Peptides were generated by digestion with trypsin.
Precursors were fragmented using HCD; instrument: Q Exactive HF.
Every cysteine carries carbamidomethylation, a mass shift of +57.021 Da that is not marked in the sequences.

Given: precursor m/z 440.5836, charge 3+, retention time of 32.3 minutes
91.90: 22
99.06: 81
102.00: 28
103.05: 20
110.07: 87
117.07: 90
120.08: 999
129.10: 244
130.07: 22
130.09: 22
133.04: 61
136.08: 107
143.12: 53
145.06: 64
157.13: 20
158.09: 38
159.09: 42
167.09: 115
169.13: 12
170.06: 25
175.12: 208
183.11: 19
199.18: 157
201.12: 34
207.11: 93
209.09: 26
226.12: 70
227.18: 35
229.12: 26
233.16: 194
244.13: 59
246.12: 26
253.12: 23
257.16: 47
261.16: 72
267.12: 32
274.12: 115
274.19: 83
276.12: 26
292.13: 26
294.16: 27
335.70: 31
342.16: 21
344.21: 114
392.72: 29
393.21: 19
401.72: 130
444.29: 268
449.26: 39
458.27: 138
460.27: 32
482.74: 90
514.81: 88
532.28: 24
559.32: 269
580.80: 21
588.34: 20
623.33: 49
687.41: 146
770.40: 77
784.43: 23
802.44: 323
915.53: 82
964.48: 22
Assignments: -
ID: unassigned
Neutral mass: 1318.729 Da